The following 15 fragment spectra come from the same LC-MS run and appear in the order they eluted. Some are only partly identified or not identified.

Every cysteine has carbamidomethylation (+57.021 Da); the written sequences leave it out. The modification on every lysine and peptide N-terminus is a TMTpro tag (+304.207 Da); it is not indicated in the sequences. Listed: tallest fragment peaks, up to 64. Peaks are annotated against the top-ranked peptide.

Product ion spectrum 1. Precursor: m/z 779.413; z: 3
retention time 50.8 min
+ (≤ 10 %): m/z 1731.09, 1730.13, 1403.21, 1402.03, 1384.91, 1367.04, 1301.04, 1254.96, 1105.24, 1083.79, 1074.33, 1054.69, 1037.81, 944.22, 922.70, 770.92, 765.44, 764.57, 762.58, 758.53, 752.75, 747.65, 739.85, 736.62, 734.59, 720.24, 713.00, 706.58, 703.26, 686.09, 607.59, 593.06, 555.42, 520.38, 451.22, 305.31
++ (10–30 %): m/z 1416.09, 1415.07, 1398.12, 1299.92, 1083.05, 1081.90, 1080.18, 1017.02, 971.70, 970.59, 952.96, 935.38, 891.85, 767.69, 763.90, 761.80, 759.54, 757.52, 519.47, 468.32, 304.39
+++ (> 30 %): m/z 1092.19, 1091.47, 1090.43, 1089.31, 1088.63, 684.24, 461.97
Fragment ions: y2 +RK (607.59), y2++ (304.39), y5 +SLD (922.70), y5++ (461.97), y6 +D (1037.81), y6++ (519.47), y9 +ITD (1367.04), y9++ (684.24), y13++ (891.85), y14++ +S (935.38), b1 +Y (468.32), b2 +S (555.42), b6 (970.59), b7 +I (1083.79), b8++ +T (593.06), b9 +D (1299.92), b10 +D (1415.07), b13 +SLD (1730.13), b4-H2O (736.62), b6 isotope (971.70), b9 isotope (1301.04), b13 isotope (1731.09)
Shortlist:
  YSAQTDITDDSLDRK (prob. 0.99)
Elemental formula: C87[13C]14H164N22[15N]4O36 | Calculated mass: 2335.2153 Da | Protein: Microtubule-associated protein 1A (MAP1A, P78559) | Taxon: Homo sapiens

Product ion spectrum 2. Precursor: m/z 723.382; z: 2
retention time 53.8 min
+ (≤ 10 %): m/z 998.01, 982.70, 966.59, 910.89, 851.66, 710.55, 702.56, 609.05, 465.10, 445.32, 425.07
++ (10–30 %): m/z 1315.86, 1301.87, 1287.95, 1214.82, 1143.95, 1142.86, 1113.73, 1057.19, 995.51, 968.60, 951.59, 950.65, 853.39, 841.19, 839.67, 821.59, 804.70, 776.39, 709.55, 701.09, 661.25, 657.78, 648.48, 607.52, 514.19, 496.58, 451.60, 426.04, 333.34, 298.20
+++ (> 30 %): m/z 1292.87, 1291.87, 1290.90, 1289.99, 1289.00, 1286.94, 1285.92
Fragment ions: y3 +GTR (333.34), y7 (839.67), b3 +CAA (607.52), b5 +ML (851.66), b6 +V (950.65), b7 +Y (1113.73), y7-H2O (821.59), b6 isotope (951.59)
Shortlist:
  CAAMLVYGTR (prob. 0.90)
Elemental formula: C56[13C]7H105N15[15N]2O17S2 | Calculated mass: 1444.7491 Da | Protein: Cleavage and polyadenylation specificity factor subunit 1 (CPSF1, Q10570) | Taxon: Homo sapiens

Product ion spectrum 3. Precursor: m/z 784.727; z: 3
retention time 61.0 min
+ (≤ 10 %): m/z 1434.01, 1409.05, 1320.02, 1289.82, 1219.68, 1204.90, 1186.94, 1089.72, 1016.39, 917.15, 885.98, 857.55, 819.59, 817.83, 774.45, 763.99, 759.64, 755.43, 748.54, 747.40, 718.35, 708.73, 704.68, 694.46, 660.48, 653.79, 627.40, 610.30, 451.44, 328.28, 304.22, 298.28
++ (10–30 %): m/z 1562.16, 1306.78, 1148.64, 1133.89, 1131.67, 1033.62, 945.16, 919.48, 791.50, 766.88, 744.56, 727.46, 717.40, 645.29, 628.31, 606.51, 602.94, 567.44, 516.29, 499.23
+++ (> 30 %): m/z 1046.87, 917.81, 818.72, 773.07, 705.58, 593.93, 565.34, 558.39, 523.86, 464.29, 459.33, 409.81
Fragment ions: y2 +ER (304.22), y3 +C (464.29), y4 +T (565.34), y5 +E (694.46), y6 +P (791.50), y7 +Q (919.48), y8 +N (1033.62), y9 +D (1148.64), y10 +A (1219.68), y10++ (610.30), y11 +S (1306.78), y11++ (653.79), b3 +TSL (606.51), b4 +V (705.58), b5 +I (818.72), b6 +V (917.81), b7 +E (1046.87), b8 +S (1133.89), b9 +A (1204.90), b9++ (602.94), b10 +D (1320.02), b10++ (660.48), b11 +N (1434.01), b11++ (717.40), b15++ (945.16), b17++ +CE (1089.72), y6-NH3 (774.45), y9-NH3 (1131.67), b9-H2O (1186.94), b9-H2O++ (593.93), b11-H2O++ (708.73), b16-H2O++ (1016.39), b5 isotope (819.59)
Shortlist:
  TSLVIVESADNQPETCER (prob. 0.99)
Elemental formula: C91[13C]7H163N25[15N]2O37S | Calculated mass: 2351.1599 Da | Protein: Ankyrin-2 (ANK2, Q01484) | Taxon: Homo sapiens

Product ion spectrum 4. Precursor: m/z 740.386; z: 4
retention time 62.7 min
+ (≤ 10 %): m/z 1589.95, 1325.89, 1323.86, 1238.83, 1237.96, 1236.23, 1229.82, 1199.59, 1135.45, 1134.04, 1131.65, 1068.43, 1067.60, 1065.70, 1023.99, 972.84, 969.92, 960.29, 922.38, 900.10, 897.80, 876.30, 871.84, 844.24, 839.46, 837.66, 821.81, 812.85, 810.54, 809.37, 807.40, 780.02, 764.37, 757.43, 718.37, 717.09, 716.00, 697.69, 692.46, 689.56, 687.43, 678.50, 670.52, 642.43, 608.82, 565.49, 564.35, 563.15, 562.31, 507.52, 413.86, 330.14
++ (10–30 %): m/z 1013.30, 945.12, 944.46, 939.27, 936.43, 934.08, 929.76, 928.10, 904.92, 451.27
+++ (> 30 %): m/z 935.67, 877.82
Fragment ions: none made
Shortlist: unidentified

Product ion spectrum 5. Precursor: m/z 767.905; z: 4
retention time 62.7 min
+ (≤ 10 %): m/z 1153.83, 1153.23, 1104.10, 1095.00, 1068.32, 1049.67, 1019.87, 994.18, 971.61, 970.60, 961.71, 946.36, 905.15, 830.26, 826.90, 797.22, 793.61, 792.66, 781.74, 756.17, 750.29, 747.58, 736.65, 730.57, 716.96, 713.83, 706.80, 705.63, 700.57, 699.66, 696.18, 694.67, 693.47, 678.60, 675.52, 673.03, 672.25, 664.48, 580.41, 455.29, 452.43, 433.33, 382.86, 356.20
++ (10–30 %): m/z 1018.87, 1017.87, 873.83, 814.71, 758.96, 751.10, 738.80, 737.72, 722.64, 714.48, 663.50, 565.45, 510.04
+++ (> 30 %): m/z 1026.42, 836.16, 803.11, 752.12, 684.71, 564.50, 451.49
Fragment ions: y1 +K (451.49), y2 +L (564.50), y3 +V (663.50), y4 +E (792.66), y6 +PE (1018.87), y6++ (510.04), y13++ (946.36), y15++ +DE (1068.32), y17++ +VA (1153.23), b1 +Q (433.33), b2 +M[Oxidation] (580.41), b3 +I (693.47), b7 (1049.67), b13++ (905.15), b14++ +L (961.71), b15++ +E (1026.42), b15+++ (684.71), b18+++ +PEE (803.11), b3-H2O (675.52), b4-NH3 (747.58), b11-H2O++ or y10-H2O++ (758.96), b19+++ or b12++ (836.16), b20+++ or y20-H2O+++ (873.83), y1 isotope (452.43), y2 isotope (565.45), y3 isotope (664.48), y6 isotope (1019.87)
Shortlist:
  QM[Oxidation]IAVADENQNHHLEPEEVLK (prob. 0.99)
Elemental formula: C120[13C]14H216N32[15N]4O43S | Calculated mass: 3067.5894 Da | Protein: 45 kDa calcium-binding protein (SDF4, Q9BRK5) | Taxon: Homo sapiens

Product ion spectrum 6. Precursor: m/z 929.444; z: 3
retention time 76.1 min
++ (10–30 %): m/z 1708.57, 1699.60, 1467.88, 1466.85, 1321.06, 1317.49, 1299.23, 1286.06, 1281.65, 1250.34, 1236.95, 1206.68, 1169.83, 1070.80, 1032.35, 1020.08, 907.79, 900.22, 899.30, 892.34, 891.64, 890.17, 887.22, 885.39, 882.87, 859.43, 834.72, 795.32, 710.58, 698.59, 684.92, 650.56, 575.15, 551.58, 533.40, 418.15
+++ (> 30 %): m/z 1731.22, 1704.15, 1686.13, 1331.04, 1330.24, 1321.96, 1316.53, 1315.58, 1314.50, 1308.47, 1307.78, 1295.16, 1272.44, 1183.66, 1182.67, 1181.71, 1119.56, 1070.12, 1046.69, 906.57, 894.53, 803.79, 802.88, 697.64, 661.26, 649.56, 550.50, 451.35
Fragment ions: none made
Shortlist: unknown

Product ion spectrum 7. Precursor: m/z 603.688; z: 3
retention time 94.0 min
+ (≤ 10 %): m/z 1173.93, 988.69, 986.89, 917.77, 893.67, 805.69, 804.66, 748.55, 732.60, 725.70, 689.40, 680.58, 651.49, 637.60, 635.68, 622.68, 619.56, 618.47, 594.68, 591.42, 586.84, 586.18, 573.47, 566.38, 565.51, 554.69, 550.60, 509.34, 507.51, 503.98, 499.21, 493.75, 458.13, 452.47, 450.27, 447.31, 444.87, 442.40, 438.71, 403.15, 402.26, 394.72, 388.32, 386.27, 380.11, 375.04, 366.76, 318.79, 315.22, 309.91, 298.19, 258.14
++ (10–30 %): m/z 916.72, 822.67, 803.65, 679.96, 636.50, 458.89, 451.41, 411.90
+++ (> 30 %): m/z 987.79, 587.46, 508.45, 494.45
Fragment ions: y1 +K (451.41), y2 +G (508.45), y3 +Q (636.50), y4 +W (822.67), y4++ (411.90), y5 +A (893.67), y6++ +I (503.98), b5 (803.65), b6 +I (916.72), b6++ (458.89), b7 +A (987.79), b7++ (494.45), b8 +W (1173.93), b8++ (587.46), b9++ +Q (651.49), y3-NH3 (619.56), b10++ or y10-H2O++ (679.96), y1 isotope (452.47), y2 isotope (509.34), y3 isotope (637.60), b6 isotope (917.77), b7 isotope (988.69)
Shortlist:
  QLDAAIAWQGK (prob. 0.99)
Elemental formula: C70[13C]14H135N17[15N]4O22 | Calculated mass: 1808.0442 Da | Protein: Protein misato homolog 1 (MSTO1, Q9BUK6) | Taxon: Homo sapiens

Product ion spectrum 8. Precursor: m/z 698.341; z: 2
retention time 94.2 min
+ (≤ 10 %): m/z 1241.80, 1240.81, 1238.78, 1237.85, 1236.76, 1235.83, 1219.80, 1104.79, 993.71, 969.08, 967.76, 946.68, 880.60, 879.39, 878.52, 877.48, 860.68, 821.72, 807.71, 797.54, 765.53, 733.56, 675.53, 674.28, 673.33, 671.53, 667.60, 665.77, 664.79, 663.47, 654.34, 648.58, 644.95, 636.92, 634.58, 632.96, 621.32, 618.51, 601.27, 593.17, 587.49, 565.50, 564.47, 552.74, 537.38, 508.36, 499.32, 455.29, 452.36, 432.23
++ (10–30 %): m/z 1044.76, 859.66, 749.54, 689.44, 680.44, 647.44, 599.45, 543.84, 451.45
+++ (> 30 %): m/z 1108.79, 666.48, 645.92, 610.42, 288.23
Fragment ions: y6 (537.38), y8 +PY (797.54), b2 +FF (599.45), b4 +PY (859.66), b5 +S (946.68), b7 +SA (1104.79), b8 +D (1219.80), precursor-H2O++ (689.44), b4 isotope (860.68)
Shortlist:
  FFPYSSADAS (prob. 0.90)
Elemental formula: C59[13C]7H91N11[15N]2O20 | Calculated mass: 1394.6679 Da | Protein: Serine/threonine-protein kinase 10 (STK10, O94804) | Taxon: Homo sapiens

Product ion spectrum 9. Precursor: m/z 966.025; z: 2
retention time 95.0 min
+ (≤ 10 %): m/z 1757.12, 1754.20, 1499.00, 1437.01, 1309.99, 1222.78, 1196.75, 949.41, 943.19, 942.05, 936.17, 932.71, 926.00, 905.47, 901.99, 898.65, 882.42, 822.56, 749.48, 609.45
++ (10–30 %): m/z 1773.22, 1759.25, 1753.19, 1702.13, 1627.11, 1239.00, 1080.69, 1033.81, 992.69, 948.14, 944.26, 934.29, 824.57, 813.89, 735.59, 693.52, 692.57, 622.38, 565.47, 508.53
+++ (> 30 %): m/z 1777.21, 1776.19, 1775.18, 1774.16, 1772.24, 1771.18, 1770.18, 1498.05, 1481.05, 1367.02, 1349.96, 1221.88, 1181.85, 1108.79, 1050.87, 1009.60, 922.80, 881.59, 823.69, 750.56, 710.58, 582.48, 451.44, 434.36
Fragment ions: y1 +K (451.44), y2 +M (582.48), y3 +Q (710.58), y4 +L (823.69), y5 +V (922.80), y6 +Q (1050.87), y7 +M (1181.85), y8 +Q (1309.99), y9 +G (1367.02), y10 +M (1498.05), y10++ (749.48), b1 +E (434.36), b2 +M (565.47), b3 +G (622.38), b4 +Q (750.56), b5 +M (881.59), b6 +Q (1009.60), b7 +V (1108.79), b8 +L (1221.88), b9 +Q (1349.96), b10 +M (1481.05), y3-H2O (692.57), y3-NH3 (693.52), y6-NH3 (1033.81), b6-NH3 (992.69), a7 (1080.69), y4 isotope (824.57), b5 isotope (882.42), b8 isotope (1222.78), y10 isotope (1499.00)
Shortlist:
  EMGQMQVLQMK (prob. 0.99)
Elemental formula: C70[13C]14H145N17[15N]4O23S3 | Calculated mass: 1930.0335 Da | Protein: DNA repair protein RAD50 (RAD50, Q92878) | Taxon: Homo sapiens

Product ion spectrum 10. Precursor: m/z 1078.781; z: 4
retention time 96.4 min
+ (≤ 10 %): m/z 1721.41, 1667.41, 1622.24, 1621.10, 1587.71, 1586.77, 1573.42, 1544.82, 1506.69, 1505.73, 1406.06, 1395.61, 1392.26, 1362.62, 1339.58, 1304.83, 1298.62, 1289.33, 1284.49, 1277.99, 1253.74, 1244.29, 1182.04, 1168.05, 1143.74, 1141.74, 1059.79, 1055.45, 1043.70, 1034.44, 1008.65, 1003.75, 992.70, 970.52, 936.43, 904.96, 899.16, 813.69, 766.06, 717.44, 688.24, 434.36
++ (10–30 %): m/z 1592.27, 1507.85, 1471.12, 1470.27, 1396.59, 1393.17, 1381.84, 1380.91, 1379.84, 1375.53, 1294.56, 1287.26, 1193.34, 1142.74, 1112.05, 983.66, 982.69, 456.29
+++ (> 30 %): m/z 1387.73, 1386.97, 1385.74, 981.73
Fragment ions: y4 (456.29), y7 +NNE (813.69), y9 +PA (981.73), y10 +C (1141.74), y11 +Y (1304.83), y13 +TT (1506.69), y19++ (1059.79), b1 +E (434.36), b4 +LGL (717.44), b11++ (766.06), b26++ (1586.77), y23-H2O++ (1244.29), y9 isotope (982.69)
Shortlist:
  ELGLREENEGVYNGSWGGRGEVITTYCPANNEPIAR (prob. 0.90)
Elemental formula: C179[13C]7H288N52[15N]2O62S | Calculated mass: 4311.0939 Da | Protein: Alpha-aminoadipic semialdehyde dehydrogenase (ALDH7A1, P49419) | Taxon: Homo sapiens

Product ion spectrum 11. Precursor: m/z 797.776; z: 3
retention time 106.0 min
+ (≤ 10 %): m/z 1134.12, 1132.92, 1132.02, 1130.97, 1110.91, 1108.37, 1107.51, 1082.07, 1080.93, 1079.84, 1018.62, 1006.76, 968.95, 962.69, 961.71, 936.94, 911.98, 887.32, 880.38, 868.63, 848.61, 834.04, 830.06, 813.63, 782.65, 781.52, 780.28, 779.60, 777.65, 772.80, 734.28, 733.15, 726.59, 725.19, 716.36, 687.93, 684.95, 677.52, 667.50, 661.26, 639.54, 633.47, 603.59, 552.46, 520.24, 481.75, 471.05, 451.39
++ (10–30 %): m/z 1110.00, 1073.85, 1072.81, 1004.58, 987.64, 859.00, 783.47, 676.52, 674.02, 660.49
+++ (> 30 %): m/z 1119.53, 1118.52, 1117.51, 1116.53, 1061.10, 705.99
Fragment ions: y6 (676.52), y10 (1072.81), b3 +NTL (633.47), b5 +TN (848.61), b6 +I (961.71), b9++ +AMR (660.49), b14++ (887.32), b15++ +Y (968.95), y6 isotope (677.52), y10 isotope (1073.85)
Shortlist:
  NTLTNIAMRPGLEGYALPR (prob. 0.90)
Elemental formula: C99[13C]7H176N28[15N]2O30S | Calculated mass: 2390.3065 Da | Protein: DNA replication licensing factor MCM5 (MCM5, P33992) | Taxon: Homo sapiens

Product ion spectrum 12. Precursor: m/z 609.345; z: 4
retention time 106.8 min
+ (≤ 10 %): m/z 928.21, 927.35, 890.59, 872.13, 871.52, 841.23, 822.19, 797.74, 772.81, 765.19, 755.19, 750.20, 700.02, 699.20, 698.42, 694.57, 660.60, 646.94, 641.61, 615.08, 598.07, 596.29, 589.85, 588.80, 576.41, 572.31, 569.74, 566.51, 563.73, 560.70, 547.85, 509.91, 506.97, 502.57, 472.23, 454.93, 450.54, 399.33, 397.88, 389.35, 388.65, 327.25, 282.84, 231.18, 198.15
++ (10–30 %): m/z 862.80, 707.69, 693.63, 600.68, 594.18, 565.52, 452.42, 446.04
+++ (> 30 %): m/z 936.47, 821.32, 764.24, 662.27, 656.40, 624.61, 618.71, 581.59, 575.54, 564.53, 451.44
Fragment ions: y1 +K (451.44), y2 +L (564.53), y3 +E (693.63), b3 +ELL (660.60), b4 +H (797.74), b9++ (707.69), b10++ +L (764.24), b11++ +N (821.32), b12++ +T (871.52), b13++ +E (936.47), y5-H2O (890.59), b12-H2O++ (862.80), y1 isotope (452.42), y2 isotope (565.52), y3 isotope (694.57)
Shortlist:
  ELLHSQNTWLNTELK (prob. 0.99)
Elemental formula: C97[13C]14H178N24[15N]4O32 | Calculated mass: 2433.3513 Da | Protein: Nucleoprotein TPR (TPR, P12270) | Taxon: Homo sapiens

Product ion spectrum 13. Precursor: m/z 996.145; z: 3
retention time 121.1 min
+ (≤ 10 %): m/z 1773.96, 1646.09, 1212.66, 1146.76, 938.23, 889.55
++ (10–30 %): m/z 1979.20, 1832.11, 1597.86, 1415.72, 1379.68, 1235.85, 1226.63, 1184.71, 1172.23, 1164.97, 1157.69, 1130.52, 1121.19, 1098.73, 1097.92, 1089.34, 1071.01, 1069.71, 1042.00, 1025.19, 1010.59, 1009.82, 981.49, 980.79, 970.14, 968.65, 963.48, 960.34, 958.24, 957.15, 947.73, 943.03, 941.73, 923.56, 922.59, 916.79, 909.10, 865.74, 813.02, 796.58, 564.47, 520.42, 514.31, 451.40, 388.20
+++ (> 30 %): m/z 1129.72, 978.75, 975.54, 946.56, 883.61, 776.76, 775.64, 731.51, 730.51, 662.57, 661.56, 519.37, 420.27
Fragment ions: y1 +K (451.40), y2 +L (564.47), y3 +P (661.56), y4 +N (775.64), y5 +F (922.59), y6 +S (1009.82), b1 +D (420.27), b2 +V (519.37), b4 +PN (730.51), b7 +PNQ (1069.71), b8 +D (1184.71), b13 (1773.96), b2 isotope (520.42), y3 isotope (662.57), b4 isotope (731.51), y4 isotope (776.76)
Shortlist:
  DVPNPNQDDDDDEGFSFNPLK (prob. 0.99)
Elemental formula: C117[13C]14H194N28[15N]4O47 | Calculated mass: 2985.4125 Da | Protein: Nuclear cap-binding protein subunit 1 (NCBP1, Q09161) | Taxon: Homo sapiens

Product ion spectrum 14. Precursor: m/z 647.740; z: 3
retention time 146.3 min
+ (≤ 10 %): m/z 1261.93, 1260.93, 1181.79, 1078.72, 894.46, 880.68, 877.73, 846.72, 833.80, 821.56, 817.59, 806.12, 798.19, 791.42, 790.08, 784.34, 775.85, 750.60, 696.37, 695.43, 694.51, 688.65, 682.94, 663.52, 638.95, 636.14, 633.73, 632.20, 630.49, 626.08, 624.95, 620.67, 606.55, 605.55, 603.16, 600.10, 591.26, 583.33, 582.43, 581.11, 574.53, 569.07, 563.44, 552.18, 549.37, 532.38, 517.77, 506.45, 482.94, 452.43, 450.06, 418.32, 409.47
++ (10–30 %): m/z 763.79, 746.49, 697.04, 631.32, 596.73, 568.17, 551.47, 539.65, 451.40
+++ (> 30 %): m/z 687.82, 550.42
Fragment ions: y1 +K (451.40), y2 +V (550.42), y3 +I (663.52), y4 +S (750.60), b1 +L (418.32), b5 (817.59), b7++ +FL (539.65), b8++ +G (568.17), b9++ +G (596.73), b11-H2O++ (687.82), b10-H2O++ or b10-NH3++ (631.32), y1 isotope (452.43), y2 isotope (551.47)
Shortlist:
  LTGQLFLGGSIVK (prob. 0.99)
Elemental formula: C78[13C]14H155N17[15N]4O23 | Calculated mass: 1940.1956 Da | Protein: Methanethiol oxidase (SELENBP1, Q13228) | Taxon: Homo sapiens

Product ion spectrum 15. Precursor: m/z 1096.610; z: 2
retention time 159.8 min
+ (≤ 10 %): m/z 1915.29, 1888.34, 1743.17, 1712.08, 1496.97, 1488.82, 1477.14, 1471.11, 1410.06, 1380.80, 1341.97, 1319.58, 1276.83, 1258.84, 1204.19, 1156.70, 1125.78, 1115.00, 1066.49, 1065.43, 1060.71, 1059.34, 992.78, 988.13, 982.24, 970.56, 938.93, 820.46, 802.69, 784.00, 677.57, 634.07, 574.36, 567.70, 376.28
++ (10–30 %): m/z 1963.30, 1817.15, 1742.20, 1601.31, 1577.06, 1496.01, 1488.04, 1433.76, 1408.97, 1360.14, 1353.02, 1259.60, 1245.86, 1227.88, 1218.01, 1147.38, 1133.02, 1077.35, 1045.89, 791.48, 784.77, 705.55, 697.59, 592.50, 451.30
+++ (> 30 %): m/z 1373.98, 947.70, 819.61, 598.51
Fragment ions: y1 +K (451.30), y2 +F (598.51), y3 +V (697.59), y4 +S (784.77), y5 +Y (947.70), y6 +I (1060.71), y8 +ES (1276.83), y9 +P (1373.98), y10 +N (1488.04), y11 +L (1601.31), y13 +SE (1817.15), b1 +A (376.28), b3 +SE (592.50), b4 +L (705.55), b5 +N (819.61), b7 +PE (1045.89), b9 +SI (1245.86), b10 +Y (1408.97), b11 +S (1496.01), b13 +VF (1742.20), y8-H2O (1258.84), y10-NH3 (1471.11), y12-H2O (1712.08), b5-NH3 (802.69), b9-H2O (1227.88), b12-H2O (1577.06), a4 (677.57), a5 (791.48), a10 (1380.80), b5 isotope (820.46), b10 isotope (1410.06), b11 isotope (1496.97), b13 isotope (1743.17)
Shortlist:
  ASELNPESIYSVFK (prob. 0.99)
Elemental formula: C88[13C]14H160N18[15N]4O30 | Calculated mass: 2191.2022 Da | Protein: Superkiller complex protein 3 (SKIC3, Q6PGP7) | Taxon: Homo sapiens

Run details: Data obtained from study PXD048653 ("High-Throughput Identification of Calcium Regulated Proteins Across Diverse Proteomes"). The sample was prepared from Homo sapiens. HEK293T lysate mixed with EGTA, CaCl2, MgCl2 or both, heated 42-62 °C, soluble fraction collected; reduced, alkylated, SP3 cleanup, LysC/trypsin digestion, TMTpro labelling, fractionation; Orbitrap Eclipse LC-MS/MS. Experimental condition: strain: HEK293T; material: cell lysate, soluble fraction after heating; treatment: thermal gradient 42-62 °C (PISA). The proteins underwent trypsin digestion. Acquired on Orbitrap Eclipse with CID. The fragment scans are low resolution (about ±0.5 m/z).